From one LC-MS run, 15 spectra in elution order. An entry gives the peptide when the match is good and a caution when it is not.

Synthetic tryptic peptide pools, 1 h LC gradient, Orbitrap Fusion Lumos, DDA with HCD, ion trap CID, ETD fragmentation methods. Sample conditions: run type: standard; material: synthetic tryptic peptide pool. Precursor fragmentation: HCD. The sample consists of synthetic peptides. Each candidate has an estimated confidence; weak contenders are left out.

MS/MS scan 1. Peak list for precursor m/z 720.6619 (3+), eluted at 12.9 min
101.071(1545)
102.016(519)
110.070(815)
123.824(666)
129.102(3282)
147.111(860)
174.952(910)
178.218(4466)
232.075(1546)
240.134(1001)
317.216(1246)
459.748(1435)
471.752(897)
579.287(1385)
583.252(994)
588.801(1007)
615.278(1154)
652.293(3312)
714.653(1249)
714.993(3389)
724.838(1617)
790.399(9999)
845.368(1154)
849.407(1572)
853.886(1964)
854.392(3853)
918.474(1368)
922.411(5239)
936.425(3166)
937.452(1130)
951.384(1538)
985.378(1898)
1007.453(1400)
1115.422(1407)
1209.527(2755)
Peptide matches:
1. STQHEESADEQKGSEAEGLK [0.90]
Ion assignments: 790.399 (y8+), 922.411 (b17++), 854.392 (y16++ isotope), 714.993 (precursor-NH3+++), 129.102 (y1-H2O+), 853.886 (y16++), 985.378 (b9+), 724.838 (y14++), 101.071 (imm. Q), 459.748 (y9++), 1007.453 (b19++), 579.287 (y11-H2O++), 918.474 (y9+), 714.653 (precursor-H2O+++), 317.216 (y3+), 615.278 (y17+++), 845.368 (y16-NH3++), 583.252 (b5+), 147.111 (y1+), 110.070 (imm. H)

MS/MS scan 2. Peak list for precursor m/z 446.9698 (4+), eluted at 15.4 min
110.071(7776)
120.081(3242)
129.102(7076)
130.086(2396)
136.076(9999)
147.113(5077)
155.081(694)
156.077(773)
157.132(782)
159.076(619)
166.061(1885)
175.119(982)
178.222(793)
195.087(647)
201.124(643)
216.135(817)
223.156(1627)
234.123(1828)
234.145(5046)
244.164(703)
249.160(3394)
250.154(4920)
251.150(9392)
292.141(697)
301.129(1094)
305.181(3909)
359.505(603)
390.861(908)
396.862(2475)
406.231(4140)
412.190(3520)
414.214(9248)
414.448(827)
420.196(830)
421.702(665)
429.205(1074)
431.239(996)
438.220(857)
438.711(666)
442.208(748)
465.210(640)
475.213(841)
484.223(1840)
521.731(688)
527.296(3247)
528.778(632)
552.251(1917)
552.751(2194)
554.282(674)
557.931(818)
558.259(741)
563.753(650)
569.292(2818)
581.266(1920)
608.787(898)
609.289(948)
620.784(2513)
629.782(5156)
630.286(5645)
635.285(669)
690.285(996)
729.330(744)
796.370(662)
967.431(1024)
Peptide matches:
1. LHYIPGHHTC(cam)YTASK [0.99]
Ion assignments: 136.076 (imm. Y), 251.150 (b2+), 414.214 (b3+), 110.071 (imm. H), 129.102 (y1-H2O+), 630.286 (y11++ isotope), 629.782 (y11++), 147.113 (y1+), 234.145 (y2+), 406.231 (y4+), 305.181 (y3+), 527.296 (b4+), 569.292 (y5+), 620.784 (y11-H2O++), 130.086 (y1-NH3+), 552.751 (y9++), 581.266 (y10++), 484.223 (y8++), 223.156 (a2+), 301.129 (int HY), 429.205 (int PGHH), 967.431 (y8+), 690.285 (int PGHHTC(cam)), 609.289 (b10++ isotope), 608.787 (b10++), 475.213 (y8-H2O++), 420.196 (y11+++), 557.931 (y14+++), 216.135 (y2-H2O+), 729.330 (y6+), 558.259 (y14+++ isotope), 292.141 (int PGH), 155.081 (int PG), 195.087 (int GH), 528.778 (b9++), 159.076 (int AS)

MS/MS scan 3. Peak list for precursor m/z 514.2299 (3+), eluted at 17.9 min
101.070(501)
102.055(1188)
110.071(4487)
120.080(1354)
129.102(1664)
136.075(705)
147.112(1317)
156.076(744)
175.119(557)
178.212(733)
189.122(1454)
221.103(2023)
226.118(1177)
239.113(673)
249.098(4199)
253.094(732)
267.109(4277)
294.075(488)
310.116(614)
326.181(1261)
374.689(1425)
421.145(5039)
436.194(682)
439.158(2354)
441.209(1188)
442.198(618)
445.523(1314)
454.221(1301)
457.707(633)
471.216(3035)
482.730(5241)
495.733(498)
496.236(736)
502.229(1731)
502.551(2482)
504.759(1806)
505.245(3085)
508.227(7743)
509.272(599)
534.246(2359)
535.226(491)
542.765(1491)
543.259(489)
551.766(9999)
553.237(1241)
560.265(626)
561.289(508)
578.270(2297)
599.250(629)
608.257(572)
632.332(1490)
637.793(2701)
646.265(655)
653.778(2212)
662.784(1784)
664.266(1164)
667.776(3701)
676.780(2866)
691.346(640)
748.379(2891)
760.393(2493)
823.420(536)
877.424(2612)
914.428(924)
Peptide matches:
1. EHGDPQEGLHDHLG [0.99]
Ion assignments: 551.766 (y10++), 508.227 (precursor-H2O+++), 421.145 (b4-H2O+), 110.071 (imm. H), 267.109 (b2+), 249.098 (b2-H2O+), 667.776 (b12-H2O++), 471.216 (y13+++), 748.379 (y7+), 676.780 (b12++), 637.793 (y12++), 877.424 (y8+), 439.158 (b4+), 578.270 (y5+), 221.103 (y4++), 542.765 (y10-H2O++), 189.122 (y2+), 374.689 (y7++), 326.181 (y3+), 102.055 (a1+), 441.209 (y4+), 226.118 (int PQ), 664.266 (b6+), 253.094 (int HD), 239.113 (a2+), 646.265 (b6-H2O+), 691.346 (y6+), 599.250 (b11-H2O++), 560.265 (y5-H2O+), 310.116 (int HGD), 608.257 (b11++), 101.070 (imm. Q), 543.259 (y10-NH3++)

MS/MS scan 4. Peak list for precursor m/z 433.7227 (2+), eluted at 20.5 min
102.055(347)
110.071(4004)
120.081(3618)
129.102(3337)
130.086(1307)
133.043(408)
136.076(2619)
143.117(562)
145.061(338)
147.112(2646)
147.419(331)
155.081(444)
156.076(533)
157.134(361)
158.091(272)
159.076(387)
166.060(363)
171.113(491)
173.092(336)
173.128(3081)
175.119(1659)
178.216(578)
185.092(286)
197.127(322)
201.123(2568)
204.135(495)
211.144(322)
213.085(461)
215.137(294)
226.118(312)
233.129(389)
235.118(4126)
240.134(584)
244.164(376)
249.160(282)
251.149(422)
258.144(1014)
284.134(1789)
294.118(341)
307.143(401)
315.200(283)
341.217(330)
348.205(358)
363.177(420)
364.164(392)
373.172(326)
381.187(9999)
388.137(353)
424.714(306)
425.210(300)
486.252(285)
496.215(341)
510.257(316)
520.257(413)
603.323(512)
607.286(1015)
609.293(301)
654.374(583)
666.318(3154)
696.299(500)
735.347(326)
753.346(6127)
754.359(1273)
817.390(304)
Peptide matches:
1. ISGLDPHQ [0.99]
Ion assignments: 381.187 (y3+), 753.346 (y7+), 235.118 (int PH), 110.071 (imm. H), 666.318 (y6+), 173.128 (a2+), 201.123 (b2+), 284.134 (y2+), 754.359 (y7+ isotope), 258.144 (b3+), 240.134 (b3-H2O+), 143.117 (int GL-CO), 171.113 (int GL), 213.085 (int DP), 363.177 (y3-H2O+), 364.164 (y3-NH3+), 496.215 (y4+), 145.061 (int SG), 373.172 (int SGLD), 735.347 (y7-H2O+), 424.714 (precursor-H2O++), 609.293 (y5+), 425.210 (precursor-NH3++), 185.092 (int DP-CO), 486.252 (b5+)

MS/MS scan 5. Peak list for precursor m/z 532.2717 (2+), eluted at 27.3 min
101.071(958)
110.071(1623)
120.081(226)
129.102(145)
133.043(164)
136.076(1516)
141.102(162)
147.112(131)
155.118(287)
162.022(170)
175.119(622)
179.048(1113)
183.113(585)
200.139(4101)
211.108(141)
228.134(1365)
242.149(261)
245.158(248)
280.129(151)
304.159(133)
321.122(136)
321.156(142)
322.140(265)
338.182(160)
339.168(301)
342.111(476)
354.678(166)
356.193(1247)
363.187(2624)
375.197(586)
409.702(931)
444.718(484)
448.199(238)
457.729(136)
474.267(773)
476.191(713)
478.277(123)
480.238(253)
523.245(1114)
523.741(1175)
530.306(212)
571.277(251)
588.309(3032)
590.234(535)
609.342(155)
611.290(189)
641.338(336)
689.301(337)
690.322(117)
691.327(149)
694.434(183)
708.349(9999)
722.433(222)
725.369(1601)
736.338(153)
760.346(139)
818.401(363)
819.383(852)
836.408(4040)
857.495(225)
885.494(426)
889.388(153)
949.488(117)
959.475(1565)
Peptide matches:
1. NLQPRIYC(cam) [0.99]
Ion assignments: 708.349 (y5+), 200.139 (a2+), 836.408 (y6+), 136.076 (imm. Y), 228.134 (b2+), 356.193 (b3+), 179.048 (y1+), 101.071 (imm. Q), 819.383 (y6-NH3+), 342.111 (y2+), 885.494 (b7+), 339.168 (b3-NH3+), 242.149 (int LQ), 857.495 (a7+), 722.433 (b6+), 530.306 (int PRIY), 611.290 (y4+), 694.434 (a6+), 354.678 (y5++), 133.043 (imm. C(cam)), 338.182 (b3-H2O+), 609.342 (b5+), 691.327 (y5-NH3+), 211.108 (b2-NH3+), 949.488 (y7+)

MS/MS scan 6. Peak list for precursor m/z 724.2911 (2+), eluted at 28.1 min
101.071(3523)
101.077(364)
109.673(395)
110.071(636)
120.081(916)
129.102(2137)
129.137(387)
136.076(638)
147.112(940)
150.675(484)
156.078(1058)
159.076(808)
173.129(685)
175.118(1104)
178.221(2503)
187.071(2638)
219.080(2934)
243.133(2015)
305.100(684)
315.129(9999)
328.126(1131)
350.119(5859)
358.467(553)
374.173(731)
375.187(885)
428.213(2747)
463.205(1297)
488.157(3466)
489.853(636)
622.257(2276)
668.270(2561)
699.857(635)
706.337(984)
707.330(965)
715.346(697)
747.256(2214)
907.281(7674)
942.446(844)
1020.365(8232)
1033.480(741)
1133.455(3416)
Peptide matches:
1. GEQIIC(cam)C(cam)VC(cam)GDH [0.99]
Ion assignments: 315.129 (b3+), 1020.365 (y8+), 907.281 (y7+), 101.071 (imm. Q), 488.157 (y4+), 1133.455 (y9+), 428.213 (b4+), 187.071 (b2+), 622.257 (y10-H2O++), 747.256 (y6+), 328.126 (y3+), 156.078 (y1+), 159.076 (a2+), 110.071 (imm. H)

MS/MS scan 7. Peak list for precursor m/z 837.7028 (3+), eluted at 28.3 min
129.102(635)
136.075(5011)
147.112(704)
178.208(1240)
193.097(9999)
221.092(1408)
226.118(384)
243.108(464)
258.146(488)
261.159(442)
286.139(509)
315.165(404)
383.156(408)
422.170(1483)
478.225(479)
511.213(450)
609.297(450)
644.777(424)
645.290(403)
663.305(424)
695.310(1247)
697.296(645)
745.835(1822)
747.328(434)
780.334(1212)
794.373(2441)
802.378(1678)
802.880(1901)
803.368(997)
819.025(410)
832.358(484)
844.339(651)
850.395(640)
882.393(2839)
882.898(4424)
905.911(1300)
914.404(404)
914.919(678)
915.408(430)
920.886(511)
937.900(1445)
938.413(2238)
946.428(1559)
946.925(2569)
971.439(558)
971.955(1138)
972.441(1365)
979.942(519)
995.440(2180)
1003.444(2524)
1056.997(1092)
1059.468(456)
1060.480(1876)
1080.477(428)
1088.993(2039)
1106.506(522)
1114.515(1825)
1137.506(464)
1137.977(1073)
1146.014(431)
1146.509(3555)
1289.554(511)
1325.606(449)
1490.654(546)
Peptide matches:
1. GYN(deam)GLNQC(cam)LTTTQSKM(ox)FQC(cam)DK [0.45]
2. GYNGLN(deam)QC(cam)LTTTQSKM(ox)FQC(cam)DK [0.35]
3. GYNGLNQ(deam)C(cam)LTTTQSKM(ox)FQC(cam)DK [0.10]
Ion assignments (top candidate): 193.097 (a2+), 136.075 (imm. Y), 882.898 (y14++ isotope), 882.393 (y14++), 946.925 (y15++ isotope), 1003.444 (y16++), 938.413 (y15-NH3++ isotope), 802.880 (y13++ isotope), 745.835 (y12++), 802.378 (y13++), 946.428 (y15++), 422.170 (y3+), 937.900 (y15-NH3++), 221.092 (b2+), 972.441 (y7+), 695.310 (y11++), 780.334 (y6-CH4SO+), 971.955 (y16-CH4SO++ isotope), 803.368 (y13++ 2nd isotope), 147.112 (y1+), 844.339 (y6+), 697.296 (y5+), 850.395 (y14-CH4SO++), 129.102 (y1-H2O+), 971.439 (y16-CH4SO++), 1490.654 (y12+), 286.139 (int N(deam)GL), 243.108 (int NQ), 1137.506 (y19-NH3++), 1059.468 (y8+), 1325.606 (y11-CH4SO+), 1146.014 (y19++), 644.777 (y10++), 663.305 (y11-CH4SO++)

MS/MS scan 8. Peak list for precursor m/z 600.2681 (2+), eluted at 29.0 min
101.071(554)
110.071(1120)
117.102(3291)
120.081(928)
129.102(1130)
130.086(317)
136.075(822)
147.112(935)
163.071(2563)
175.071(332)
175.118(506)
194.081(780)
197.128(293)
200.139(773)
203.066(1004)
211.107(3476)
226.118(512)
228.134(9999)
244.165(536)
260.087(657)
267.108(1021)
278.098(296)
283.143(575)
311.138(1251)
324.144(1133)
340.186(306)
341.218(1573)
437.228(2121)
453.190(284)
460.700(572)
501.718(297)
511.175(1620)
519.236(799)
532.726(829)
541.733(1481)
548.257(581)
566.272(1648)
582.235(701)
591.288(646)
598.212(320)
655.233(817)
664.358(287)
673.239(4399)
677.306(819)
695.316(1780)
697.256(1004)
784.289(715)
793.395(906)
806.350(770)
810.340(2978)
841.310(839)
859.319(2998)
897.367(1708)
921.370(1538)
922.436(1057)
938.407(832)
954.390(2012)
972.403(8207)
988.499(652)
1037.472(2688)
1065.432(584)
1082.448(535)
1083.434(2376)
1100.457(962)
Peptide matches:
1. VQLWHEEDSG [0.99]
Ion assignments: 228.134 (b2+), 972.403 (y8+), 673.239 (y6+), 211.107 (b2-NH3+), 859.319 (y7+), 1037.472 (b8+), 163.071 (y2+), 1083.434 (y9-NH3+), 437.228 (int LWH), 954.390 (y8-H2O+), 566.272 (int LWHE), 511.175 (int HEED), 341.218 (b3+), 541.733 (y9-H2O++), 324.144 (int WH), 110.071 (imm. H), 922.436 (b7+), 267.108 (int HE), 203.066 (int DS), 1100.457 (y9+), 793.395 (b6+), 841.310 (y7-H2O+), 655.233 (y6-H2O+), 519.236 (b8++), 200.139 (a2+), 582.235 (int WHEE), 260.087 (y3-H2O+), 101.071 (imm. Q), 1082.448 (y9-H2O+), 175.071 (int DS-CO), 278.098 (y3+), 664.358 (b5+), 453.190 (int WHE)

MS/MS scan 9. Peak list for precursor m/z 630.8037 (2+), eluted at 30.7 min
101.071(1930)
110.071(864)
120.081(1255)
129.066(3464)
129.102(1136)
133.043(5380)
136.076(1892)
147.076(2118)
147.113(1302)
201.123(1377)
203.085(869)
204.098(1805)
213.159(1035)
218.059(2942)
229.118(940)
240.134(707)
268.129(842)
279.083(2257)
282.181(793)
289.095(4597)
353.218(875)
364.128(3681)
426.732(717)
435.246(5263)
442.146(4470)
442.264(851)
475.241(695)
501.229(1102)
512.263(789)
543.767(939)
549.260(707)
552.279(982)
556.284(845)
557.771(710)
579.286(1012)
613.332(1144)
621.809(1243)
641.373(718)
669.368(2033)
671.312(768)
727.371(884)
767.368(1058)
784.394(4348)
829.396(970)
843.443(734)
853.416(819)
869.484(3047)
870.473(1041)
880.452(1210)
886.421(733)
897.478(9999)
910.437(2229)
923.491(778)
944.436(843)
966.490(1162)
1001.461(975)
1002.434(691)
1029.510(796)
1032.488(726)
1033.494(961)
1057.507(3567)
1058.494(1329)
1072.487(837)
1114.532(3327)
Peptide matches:
1. LDLRDNGLC(cam)GAG [0.99]
Ion assignments: 897.478 (b8+), 133.043 (imm. C(cam)), 289.095 (int C(cam)GA), 784.394 (b7+), 364.128 (y4+), 1057.507 (b9+), 129.066 (y2-H2O+), 1114.532 (b10+), 869.484 (a8+), 147.076 (y2+), 204.098 (y3+), 201.123 (a2+), 1058.494 (b9+ isotope), 880.452 (b8-NH3+), 613.332 (b5+), 767.368 (b7-NH3+), 870.473 (a8+ isotope), 229.118 (b2+), 727.371 (b6+), 1029.510 (a9+), 1032.488 (y10+), 557.771 (b10++), 549.260 (b10-NH3++)

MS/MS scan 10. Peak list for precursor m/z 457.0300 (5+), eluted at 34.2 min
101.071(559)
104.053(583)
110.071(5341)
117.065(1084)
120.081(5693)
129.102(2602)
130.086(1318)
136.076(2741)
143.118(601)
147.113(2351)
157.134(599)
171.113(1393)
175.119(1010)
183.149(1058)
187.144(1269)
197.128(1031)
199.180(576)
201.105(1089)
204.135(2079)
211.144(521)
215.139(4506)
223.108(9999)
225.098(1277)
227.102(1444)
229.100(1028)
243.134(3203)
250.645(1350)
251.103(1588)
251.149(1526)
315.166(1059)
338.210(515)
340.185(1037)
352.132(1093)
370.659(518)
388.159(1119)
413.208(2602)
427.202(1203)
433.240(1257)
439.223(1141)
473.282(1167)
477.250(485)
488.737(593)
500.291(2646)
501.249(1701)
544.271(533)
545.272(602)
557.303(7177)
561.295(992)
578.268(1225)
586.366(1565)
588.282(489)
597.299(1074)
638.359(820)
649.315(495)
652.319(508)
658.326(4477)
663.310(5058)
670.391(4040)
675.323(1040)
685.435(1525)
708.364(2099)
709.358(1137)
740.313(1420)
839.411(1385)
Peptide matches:
1. LGSSFHSHLPELHMFQTQGK [0.99]
Ion assignments: 120.081 (imm. F), 110.071 (imm. H), 658.326 (y11++), 129.102 (y1-H2O+), 147.113 (y1+), 708.364 (y6+), 204.135 (y2+), 171.113 (b2+), 839.411 (y7+), 130.086 (y1-NH3+), 433.240 (y4+), 427.202 (b8++), 439.223 (y11+++), 709.358 (y6+ isotope), 597.299 (y15+++), 675.323 (y17+++), 340.185 (int LPE), 561.295 (y5+), 545.272 (y9++), 143.118 (a2+), 488.737 (y8++), 104.053 (imm. M), 101.071 (imm. Q), 544.271 (y5-NH3+), 649.315 (y11-H2O++), 477.250 (int HLPE)

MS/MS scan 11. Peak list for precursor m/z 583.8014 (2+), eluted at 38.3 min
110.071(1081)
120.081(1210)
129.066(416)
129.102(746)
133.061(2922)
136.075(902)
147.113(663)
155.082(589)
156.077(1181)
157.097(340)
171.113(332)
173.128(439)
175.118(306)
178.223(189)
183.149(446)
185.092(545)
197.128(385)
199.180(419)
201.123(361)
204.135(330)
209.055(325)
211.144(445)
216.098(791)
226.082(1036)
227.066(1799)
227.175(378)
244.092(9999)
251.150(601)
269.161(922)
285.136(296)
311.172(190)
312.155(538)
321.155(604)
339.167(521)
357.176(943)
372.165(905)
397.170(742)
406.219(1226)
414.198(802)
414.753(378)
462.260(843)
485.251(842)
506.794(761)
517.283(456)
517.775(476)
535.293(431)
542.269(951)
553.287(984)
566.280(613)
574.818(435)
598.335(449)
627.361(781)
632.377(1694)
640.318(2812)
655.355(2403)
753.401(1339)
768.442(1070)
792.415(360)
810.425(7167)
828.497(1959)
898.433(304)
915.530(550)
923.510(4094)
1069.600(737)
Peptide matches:
1. DQLGLSFHLH [0.99]
Ion assignments: 244.092 (b2+), 810.425 (y7+), 923.510 (y8+), 640.318 (y5+), 227.066 (b2-NH3+), 753.401 (y6+), 406.219 (y3+), 120.081 (imm. F), 156.077 (y1+), 110.071 (imm. H), 226.082 (b2-H2O+), 553.287 (y4+), 357.176 (b3+), 269.161 (y2+), 372.165 (int SFH), 462.260 (y8++), 485.251 (int LSFH), 414.198 (b4+), 216.098 (a2+), 397.170 (b4-NH3+), 251.150 (y2-H2O+), 339.167 (b3-H2O+), 517.775 (y9-NH3++), 517.283 (y9-H2O++), 173.128 (int LS-CO), 201.123 (int LS), 792.415 (y7-H2O+), 171.113 (int LG), 898.433 (b8+), 285.136 (int FH)

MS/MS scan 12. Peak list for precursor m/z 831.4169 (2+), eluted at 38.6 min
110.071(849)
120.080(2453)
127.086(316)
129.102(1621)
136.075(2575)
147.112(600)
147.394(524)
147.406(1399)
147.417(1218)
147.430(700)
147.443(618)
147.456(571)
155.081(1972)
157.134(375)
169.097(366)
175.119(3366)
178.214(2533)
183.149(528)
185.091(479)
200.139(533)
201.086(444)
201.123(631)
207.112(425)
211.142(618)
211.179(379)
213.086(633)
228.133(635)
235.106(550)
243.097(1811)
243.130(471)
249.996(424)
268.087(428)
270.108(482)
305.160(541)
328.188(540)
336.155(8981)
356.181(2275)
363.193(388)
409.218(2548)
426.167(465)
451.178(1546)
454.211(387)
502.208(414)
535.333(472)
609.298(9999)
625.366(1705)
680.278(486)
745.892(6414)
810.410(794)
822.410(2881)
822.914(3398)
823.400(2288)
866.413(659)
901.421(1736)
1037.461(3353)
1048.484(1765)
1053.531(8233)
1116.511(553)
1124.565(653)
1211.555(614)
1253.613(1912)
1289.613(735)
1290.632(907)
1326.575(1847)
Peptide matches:
1. GPAVQREEGISEFSR [0.60]
Ion assignments: 822.914 (precursor-H2O++ isotope), 175.119 (y1+), 822.410 (precursor-H2O++), 409.218 (y3+), 120.080 (imm. F), 155.081 (b2+), 1253.613 (b12+), 451.178 (int SEFS), 1124.565 (b11+), 454.211 (b9-NH3++), 127.086 (a2+)

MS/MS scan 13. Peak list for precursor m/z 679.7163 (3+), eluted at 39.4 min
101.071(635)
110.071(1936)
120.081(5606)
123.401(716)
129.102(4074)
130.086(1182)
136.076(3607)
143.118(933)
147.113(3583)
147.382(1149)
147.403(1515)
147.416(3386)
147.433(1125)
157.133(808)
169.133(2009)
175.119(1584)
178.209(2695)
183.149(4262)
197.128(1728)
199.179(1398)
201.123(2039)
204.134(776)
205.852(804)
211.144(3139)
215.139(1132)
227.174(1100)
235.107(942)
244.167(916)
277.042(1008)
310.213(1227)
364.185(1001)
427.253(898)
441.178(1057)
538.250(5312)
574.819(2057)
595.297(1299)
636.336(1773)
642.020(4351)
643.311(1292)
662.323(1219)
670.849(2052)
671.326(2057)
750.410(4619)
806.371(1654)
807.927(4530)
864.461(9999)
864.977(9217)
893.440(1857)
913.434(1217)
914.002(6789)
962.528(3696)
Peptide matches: no reliable match

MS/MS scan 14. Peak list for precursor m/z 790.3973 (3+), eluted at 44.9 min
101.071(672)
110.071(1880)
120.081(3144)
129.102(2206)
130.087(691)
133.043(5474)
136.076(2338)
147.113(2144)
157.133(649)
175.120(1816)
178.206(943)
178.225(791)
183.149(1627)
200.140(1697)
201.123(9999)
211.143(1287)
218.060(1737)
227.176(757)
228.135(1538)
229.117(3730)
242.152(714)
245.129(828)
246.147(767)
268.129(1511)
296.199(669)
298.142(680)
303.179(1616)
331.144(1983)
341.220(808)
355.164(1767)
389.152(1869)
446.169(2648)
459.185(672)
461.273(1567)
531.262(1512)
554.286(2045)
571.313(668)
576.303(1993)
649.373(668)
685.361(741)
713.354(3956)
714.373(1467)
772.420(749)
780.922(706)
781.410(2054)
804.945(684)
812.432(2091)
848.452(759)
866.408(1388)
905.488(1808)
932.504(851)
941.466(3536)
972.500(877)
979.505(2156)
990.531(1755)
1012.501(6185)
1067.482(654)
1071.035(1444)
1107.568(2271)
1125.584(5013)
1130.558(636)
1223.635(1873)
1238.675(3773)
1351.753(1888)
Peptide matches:
1. DLC(cam)GLNSEQILLAEVHDSNIK via the M+1 peak [0.95]
Ion assignments: 201.123 (a2+), 1012.501 (y9+), 133.043 (imm. C(cam)), 1125.584 (y10+), 713.354 (y6+), 1238.675 (y11+), 229.117 (b2+), 941.466 (y8+), 446.169 (b4+), 1107.568 (y10-H2O+), 129.102 (y1-H2O+), 147.113 (y1+), 812.432 (y7+), 554.286 (y10-H2O++), 576.303 (y5+), 331.144 (int LC(cam)G), 1351.753 (y12+), 110.071 (imm. H), 389.152 (b3+), 905.488 (y16++), 990.531 (y18++), 218.060 (int C(cam)G), 200.140 (int LN-CO), 461.273 (y4+), 228.135 (int LN), 848.452 (y15++), 227.176 (int IL), 242.152 (int QI), 130.087 (y1-NH3+), 804.945 (y14++), 459.185 (int NSEQ), 101.071 (imm. Q)

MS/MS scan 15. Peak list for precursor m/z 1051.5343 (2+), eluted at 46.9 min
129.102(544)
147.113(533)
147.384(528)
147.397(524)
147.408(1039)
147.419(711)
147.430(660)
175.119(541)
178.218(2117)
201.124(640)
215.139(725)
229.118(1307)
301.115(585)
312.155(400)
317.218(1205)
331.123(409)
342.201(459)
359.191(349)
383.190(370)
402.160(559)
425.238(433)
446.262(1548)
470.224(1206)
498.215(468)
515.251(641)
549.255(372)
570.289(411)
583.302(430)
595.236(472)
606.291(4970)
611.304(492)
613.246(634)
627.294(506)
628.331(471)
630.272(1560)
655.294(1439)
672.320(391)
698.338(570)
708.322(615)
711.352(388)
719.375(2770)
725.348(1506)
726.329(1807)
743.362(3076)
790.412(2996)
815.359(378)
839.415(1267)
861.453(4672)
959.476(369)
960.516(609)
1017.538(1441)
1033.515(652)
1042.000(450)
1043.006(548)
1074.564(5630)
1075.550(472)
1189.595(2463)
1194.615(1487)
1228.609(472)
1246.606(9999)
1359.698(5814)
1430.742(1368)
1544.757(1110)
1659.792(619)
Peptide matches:
1. LDLTDNALGDGGVAALC(cam)EGLK [0.90]
Ion assignments: 1246.606 (y13+), 1359.698 (y14+), 1074.564 (y11+), 606.291 (y5+), 861.453 (y8+), 743.362 (b7+), 790.412 (y7+), 719.375 (y6+), 1189.595 (y12+), 726.329 (b7-NH3+), 446.262 (y4+), 725.348 (b7-H2O+), 1017.538 (y10+), 655.294 (b6-NH3+), 1430.742 (y15+), 229.118 (b2+), 839.415 (b8-NH3+), 317.218 (y3+), 1544.757 (y16+), 215.139 (int LT), 201.124 (a2+), 1659.792 (y17+), 960.516 (y9+), 301.115 (int DNA), 402.160 (int TDNA), 1043.006 (precursor-NH3++), 129.102 (y1-H2O+), 147.113 (y1+), 1075.550 (y11+ isotope), 1228.609 (y13-H2O+), 342.201 (b3+), 425.238 (b4-H2O+), 331.123 (int TDN), 672.320 (b6+)